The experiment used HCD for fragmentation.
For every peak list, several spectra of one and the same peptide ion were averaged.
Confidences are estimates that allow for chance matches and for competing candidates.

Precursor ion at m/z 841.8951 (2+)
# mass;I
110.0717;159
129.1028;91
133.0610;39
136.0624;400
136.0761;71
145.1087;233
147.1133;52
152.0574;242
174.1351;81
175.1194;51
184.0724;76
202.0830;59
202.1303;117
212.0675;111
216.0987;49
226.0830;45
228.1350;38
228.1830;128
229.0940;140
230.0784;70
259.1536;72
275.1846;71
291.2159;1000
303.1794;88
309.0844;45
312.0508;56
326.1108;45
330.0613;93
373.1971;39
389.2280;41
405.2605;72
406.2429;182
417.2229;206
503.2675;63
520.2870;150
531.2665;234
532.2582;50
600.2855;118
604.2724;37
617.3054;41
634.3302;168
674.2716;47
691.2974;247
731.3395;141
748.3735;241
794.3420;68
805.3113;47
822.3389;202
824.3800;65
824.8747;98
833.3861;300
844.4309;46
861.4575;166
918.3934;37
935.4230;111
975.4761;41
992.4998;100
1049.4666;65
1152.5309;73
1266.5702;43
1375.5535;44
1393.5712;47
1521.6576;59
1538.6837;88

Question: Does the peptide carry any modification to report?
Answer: Reportable modification: yes; an iTRAQ 4-plex tag on the N-terminus, carbamidomethylation on C5 and an iTRAQ 4-plex tag on K12.

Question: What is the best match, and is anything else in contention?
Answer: [iTRAQ4plex]-GTNNC[Carbamidomethyl]MLNNNDK[iTRAQ4plex]
How sure: 99%

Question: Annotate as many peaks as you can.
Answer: 145.1087 intact tag, 174.1351 a1, 202.0830 internal ND-CO, 202.1303 b1, 216.0987 internal TN, 228.1350 internal LN, 229.0940 internal NN, 230.0784 internal ND, 275.1846 a2, 291.2159 y1, 303.1794 b2, 389.2280 a3, 406.2429 y2, 417.2229 b3, 503.2675 a4, 520.2870 y3, 531.2665 b4, 617.3054 y4-NH3, 634.3302 y4, 674.2716 b5-NH3, 691.2974 b5, 731.3395 y5-NH3, 748.3735 y5, 794.3420 a6, 805.3113 b6-NH3, 822.3389 b6, 833.3861 p-NH3^2, 844.4309 y6-NH3, 861.4575 y6, 918.3934 b7-NH3, 935.4230 b7, 975.4761 y7-NH3, 992.4998 y7, 1049.4666 b8, 1152.5309 y8, 1266.5702 y9, 1375.5535 b11-NH3

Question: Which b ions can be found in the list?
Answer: b1, b2, b3, b4, b5, b6, b7 and b8.

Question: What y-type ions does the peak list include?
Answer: y1, y2, y3, y4, y5, y6, y7, y8 and y9.

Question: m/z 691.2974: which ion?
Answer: At m/z 691.2974: b5, corresponding to the first 5 residues (GTNNC), charge 1+.